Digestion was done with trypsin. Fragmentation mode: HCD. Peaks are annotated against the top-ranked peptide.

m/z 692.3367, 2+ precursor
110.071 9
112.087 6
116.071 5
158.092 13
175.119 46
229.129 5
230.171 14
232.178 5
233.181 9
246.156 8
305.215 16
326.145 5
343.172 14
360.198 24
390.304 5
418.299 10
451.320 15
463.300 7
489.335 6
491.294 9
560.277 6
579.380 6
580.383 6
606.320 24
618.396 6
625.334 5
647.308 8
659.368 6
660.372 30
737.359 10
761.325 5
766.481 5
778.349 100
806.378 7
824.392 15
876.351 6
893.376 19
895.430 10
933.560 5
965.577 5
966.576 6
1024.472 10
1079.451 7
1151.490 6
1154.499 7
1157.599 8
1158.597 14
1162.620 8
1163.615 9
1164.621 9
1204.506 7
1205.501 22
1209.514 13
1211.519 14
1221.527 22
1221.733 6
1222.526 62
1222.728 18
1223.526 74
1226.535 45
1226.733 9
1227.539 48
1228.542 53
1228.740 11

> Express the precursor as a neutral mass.
1382.659 Da. Working: subtract the proton mass 1.00728 from the m/z, then multiply by 2.

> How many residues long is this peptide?
Peptide length = 9 residues.

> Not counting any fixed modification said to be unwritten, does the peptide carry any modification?
Yes, the peptide is modified: a TMTpro tag on the N-terminus.

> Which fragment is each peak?
175.119,y1
246.156,y2
360.198,y3
560.277,y5
647.308,y6
778.349,y7
893.376,y8
491.294,b1
606.320,b2
737.359,b3
824.392,b4
895.430,b5
1024.472,b6
158.092,y1-NH3
229.129,y2-NH3
343.172,y3-NH3
761.325,y7-NH3
876.351,y8-NH3
806.378,b4-H2O
463.300,a1
112.087,imm(R-NH3)
305.215,intact tag

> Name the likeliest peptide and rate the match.
[TMTpro]-WDMSAENAR, 0.99